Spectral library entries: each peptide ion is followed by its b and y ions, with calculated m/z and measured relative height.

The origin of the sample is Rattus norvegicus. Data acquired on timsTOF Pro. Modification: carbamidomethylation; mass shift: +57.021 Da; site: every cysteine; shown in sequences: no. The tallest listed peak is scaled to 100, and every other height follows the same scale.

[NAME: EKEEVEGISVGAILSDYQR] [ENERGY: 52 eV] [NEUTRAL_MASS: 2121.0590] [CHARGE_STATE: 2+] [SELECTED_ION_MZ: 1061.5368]
ProductMz;int;Ion
516.230;75;b(4)
668.300;65;y(5)
781.384;100;y(6)
914.447;90;b(8)
965.505;58;y(8)
1121.595;64;y(10)
1208.627;44;y(11)
1228.606;92;b(12)
1341.690;57;b(13)
1507.775;35;y(14)
1541.806;30;b(15)

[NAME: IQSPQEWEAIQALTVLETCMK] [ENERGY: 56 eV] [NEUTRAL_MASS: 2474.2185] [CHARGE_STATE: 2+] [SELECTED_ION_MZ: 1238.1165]
ProductMz;int;Ion
329.182;35;b(3)
438.184;48;y(3)
539.232;23;y(4)
668.274;100;y(5)
683.336;60;b(6)
781.358;33;y(6)
869.415;50;b(7)
880.427;8;y(7)
981.474;69;y(8)
998.458;35;b(8)
1069.495;41;b(9)
1094.558;39;y(9)
1165.596;15;y(10)
1182.579;47;b(10)
1293.654;10;y(11)
1310.638;49;b(11)

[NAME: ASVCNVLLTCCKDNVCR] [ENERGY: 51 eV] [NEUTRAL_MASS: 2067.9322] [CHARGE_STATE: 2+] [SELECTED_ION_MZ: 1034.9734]
ProductMz;int;Ion
631.287;95;b(6)
791.383;68;y(6)
857.455;52;b(8)
1111.444;19;y(8)
1118.533;52;b(10)
1212.492;100;y(9)
1325.576;74;y(10)

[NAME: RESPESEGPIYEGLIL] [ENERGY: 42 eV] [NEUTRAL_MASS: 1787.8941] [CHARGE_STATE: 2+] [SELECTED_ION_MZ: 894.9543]
ProductMz;int;Ion
373.183;51;b(3)
544.334;50;y(5)
599.278;19;b(5)
686.310;58;b(6)
707.397;28;y(6)
815.353;100;b(7)
872.374;47;b(8)
974.556;45;y(9)
1082.511;48;b(10)
1374.617;63;b(12)
1431.639;50;b(13)
1544.723;20;b(14)

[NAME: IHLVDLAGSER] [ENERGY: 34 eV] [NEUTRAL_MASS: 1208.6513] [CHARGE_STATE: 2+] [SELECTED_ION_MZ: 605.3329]
ProductMz;int;Ion
251.150;75;b(2)
364.234;81;b(3)
448.215;51;y(4)
463.303;37;b(4)
519.252;56;y(5)
578.330;38;b(5)
632.336;98;y(6)
691.414;56;b(6)
747.363;53;y(7)
762.451;41;b(7)
846.432;66;y(8)
959.516;100;y(9)
1096.575;46;y(10)

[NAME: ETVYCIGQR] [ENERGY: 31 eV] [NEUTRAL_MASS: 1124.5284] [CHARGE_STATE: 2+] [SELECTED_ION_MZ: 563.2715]
ProductMz;int;Ion
231.098;42;b(2)
303.178;41;y(2)
330.166;21;b(3)
360.199;68;y(3)
473.283;76;y(4)
633.314;99;y(5)
796.377;100;y(6)
895.445;98;y(7)
996.493;23;y(8)

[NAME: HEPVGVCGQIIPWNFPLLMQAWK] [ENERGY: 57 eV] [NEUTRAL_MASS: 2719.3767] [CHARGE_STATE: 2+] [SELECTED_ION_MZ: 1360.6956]
ProductMz;int;Ion
619.320;100;b(6)
836.372;94;b(8)
964.431;85;b(9)
1077.515;52;b(10)
1190.599;38;b(11)

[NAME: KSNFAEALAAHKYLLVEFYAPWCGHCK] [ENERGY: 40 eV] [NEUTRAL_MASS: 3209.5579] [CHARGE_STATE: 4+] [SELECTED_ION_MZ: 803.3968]
ProductMz;int;Ion
307.143;35;y(2)
330.177;46;b(3)
331.131;39;y(5)^2
444.202;36;y(3)
477.246;42;b(4)
501.224;92;y(4)
548.283;40;b(5)
570.793;41;b(11)^2
661.254;100;y(5)
663.281;41;y(10)^2
677.325;26;b(6)
748.362;33;b(7)
847.334;39;y(6)
861.446;31;b(8)
932.484;58;b(9)
943.512;20;b(17)^2
1003.521;10;b(10)
1140.580;19;b(11)

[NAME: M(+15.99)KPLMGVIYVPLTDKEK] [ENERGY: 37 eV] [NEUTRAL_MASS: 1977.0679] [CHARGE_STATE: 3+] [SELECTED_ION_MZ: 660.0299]
ProductMz;int;Ion
387.206;82;b(7)^2
415.735;58;y(7)^2
617.315;22;b(5)
620.325;47;y(5)
674.336;47;b(6)
733.409;52;y(6)
773.405;74;b(7)
830.462;100;y(7)
851.967;62;b(15)^2
851.976;91;y(15)^2
886.489;41;b(8)
929.530;45;y(8)
1049.552;28;b(9)
1092.594;15;y(9)

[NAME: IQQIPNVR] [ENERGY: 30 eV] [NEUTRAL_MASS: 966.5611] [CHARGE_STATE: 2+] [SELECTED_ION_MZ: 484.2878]
ProductMz;int;Ion
242.150;46;b(2)
274.187;32;y(2)
370.208;20;b(3)
388.230;26;y(3)
483.293;8;b(4)
485.283;100;y(4)
598.367;73;y(5)
726.426;97;y(6)
793.457;3;b(7)
854.484;19;y(7)

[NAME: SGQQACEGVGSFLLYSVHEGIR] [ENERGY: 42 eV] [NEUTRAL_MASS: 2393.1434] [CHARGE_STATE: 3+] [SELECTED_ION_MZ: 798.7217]
ProductMz;int;Ion
273.119;76;b(3)
306.167;100;y(5)^2
345.224;81;y(3)
401.178;40;b(4)
472.215;36;b(5)
474.267;53;y(4)
537.291;53;y(9)^2
593.833;39;y(10)^2
611.326;15;y(5)
632.246;56;b(6)
710.394;73;y(6)
739.394;33;y(13)^2
761.288;54;b(7)
788.928;63;y(14)^2
797.426;82;y(7)
817.438;72;y(15)^2
818.310;20;b(8)
881.960;53;y(16)^2
960.490;57;y(8)
961.975;42;y(17)^2
997.494;66;y(18)^2
1061.432;36;b(11)
1061.523;39;y(19)^2
1073.574;18;y(9)
1110.523;9;b(21)^2
1186.658;31;y(10)
1321.584;43;b(13)
1420.758;23;y(12)
1477.780;7;y(13)

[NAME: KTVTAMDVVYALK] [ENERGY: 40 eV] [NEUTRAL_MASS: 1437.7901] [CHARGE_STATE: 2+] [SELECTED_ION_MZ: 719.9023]
ProductMz;int;Ion
230.150;27;b(2)
260.197;58;y(2)
329.218;79;b(3)
331.234;39;y(3)
430.266;26;b(4)
494.297;100;y(4)
501.303;18;b(5)
593.366;53;y(5)
632.344;38;b(6)
692.434;46;y(6)
747.371;47;b(7)
807.461;33;y(7)
846.439;49;b(8)
938.502;64;y(8)
945.507;57;b(9)
1009.539;80;y(9)
1108.571;23;b(10)
1110.586;57;y(10)
1179.608;24;b(11)
1209.655;37;y(11)
1292.692;14;b(12)
1310.702;57;y(12)

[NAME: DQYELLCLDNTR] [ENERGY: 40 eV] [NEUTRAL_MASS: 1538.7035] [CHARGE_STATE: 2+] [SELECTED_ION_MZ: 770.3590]
ProductMz;int;Ion
244.093;29;b(2)
276.167;8;y(2)
390.210;22;y(3)
407.156;33;b(3)
505.237;33;y(4)
536.199;53;b(4)
618.321;35;y(5)
649.283;45;b(5)
762.367;10;b(6)
778.351;100;y(6)
891.435;60;y(7)
922.398;11;b(7)
1004.519;34;y(8)
1035.482;11;b(8)
1133.562;26;y(9)
1264.551;11;b(10)
1296.625;28;y(10)